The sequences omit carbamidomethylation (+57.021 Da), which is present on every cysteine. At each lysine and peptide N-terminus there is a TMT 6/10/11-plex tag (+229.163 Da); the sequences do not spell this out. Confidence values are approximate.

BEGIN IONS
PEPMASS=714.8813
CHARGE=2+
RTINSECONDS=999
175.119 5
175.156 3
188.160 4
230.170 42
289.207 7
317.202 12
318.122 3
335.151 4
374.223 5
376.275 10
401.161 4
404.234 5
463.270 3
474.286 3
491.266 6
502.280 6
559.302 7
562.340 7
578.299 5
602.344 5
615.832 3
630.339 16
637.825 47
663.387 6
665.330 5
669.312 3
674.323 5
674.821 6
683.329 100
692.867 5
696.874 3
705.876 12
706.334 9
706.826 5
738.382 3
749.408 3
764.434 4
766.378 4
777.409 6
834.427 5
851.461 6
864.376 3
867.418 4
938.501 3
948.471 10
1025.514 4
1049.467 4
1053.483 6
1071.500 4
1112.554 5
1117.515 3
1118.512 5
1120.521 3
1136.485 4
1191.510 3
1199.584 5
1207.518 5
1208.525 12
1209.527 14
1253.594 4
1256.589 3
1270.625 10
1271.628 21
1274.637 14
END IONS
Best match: SSSSSTTGEK
Chance of being right: 0.99
Modifications: only the fixed ones
Formula: C52[13C]8H103N13[15N]2O24
Share of listed intensity explained: 28%
Bonds covered: 8 of 9
Protein: AT-rich interactive domain-containing protein 1B (Arid1b, E9Q4N7)
Protein positions: 1104-1113
Neutral mass: 1427.748 Da
Peaks accounted for: [(376.275, "y(1) +K"), (562.340, "y(3) +GE"), (663.387, "y(4) +T"), (764.434, "y(5) +T"), (851.461, "y(6) +S"), (938.501, "y(7) +S"), (1112.554, "y(9) +SS"), (317.202, "b(1) +S"), (404.234, "b(2) +S"), (491.266, "b(3) +S"), (578.299, "b(4) +S"), (665.330, "b(5) +S"), (766.378, "b(6) +T"), (867.418, "b(7) +T"), (1053.483, "b(9) +GE"), (289.207, "a(1)"), (463.270, "a(3)"), (738.382, "a(6)"), (705.876, "precursor-H2O 2+"), (230.170, "whole tag")]

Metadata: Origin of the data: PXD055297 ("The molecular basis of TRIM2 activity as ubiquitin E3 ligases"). Species listed for the study: Homo sapiens and Mus musculus. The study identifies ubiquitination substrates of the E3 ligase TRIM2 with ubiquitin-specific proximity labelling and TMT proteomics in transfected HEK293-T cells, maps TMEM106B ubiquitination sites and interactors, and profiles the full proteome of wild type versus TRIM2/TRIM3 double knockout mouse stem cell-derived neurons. Recorded for this sample: method: TMT isobaric labelling, high pH reversed-phase fractionation, nanoLC-MS/MS DDA; fraction: fraction 7. Protease for the digest: trypsin. Fragment ions were generated by HCD.